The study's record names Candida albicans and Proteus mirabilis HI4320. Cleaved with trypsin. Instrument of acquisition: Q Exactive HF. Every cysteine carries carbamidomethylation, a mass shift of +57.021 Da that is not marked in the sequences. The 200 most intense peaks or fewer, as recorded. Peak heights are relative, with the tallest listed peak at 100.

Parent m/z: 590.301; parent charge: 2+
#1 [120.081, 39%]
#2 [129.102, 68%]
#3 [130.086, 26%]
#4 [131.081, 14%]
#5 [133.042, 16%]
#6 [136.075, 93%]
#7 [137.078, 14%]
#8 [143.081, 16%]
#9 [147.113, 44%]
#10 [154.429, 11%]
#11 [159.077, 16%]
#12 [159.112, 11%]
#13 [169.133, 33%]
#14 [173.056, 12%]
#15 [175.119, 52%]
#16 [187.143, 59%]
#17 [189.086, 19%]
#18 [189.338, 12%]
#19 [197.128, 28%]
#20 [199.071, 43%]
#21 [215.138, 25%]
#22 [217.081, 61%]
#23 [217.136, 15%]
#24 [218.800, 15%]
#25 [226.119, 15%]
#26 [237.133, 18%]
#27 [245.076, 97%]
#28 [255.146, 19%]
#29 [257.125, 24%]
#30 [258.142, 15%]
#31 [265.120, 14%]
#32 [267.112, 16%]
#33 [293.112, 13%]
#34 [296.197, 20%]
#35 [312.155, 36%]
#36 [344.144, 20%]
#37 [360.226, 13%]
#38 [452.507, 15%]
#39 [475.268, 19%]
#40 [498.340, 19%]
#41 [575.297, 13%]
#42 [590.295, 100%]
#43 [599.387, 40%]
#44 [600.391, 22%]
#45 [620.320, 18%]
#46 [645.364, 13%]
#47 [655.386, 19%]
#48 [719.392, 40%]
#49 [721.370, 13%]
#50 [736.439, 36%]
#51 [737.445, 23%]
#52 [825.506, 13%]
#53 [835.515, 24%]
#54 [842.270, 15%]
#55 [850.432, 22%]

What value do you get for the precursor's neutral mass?
Using (m/z − 1.00728) × 2, the mass is 1178.587 Da.

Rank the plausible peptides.
DTLMVSAESVK (0.99)

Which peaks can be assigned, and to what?
129.102 [y1-H2O], 130.086 [y1-NH3], 147.113 [y1], 189.086 [a2], 199.071 [b2-H2O], 217.081 [b2], 258.142 [y5-H2O^2+], 312.155 [b3-H2O], 590.295 [precursor^2+], 620.320 [y6], 719.392 [y7], 850.432 [y8]
Probably mixed in: DEVVHTLLPR [z=2] - 175.119 [y1], 245.076 [b2], 344.144 [b3], 498.340 [y4], 599.387 [y5], 736.439 [y6], 835.515 [y7]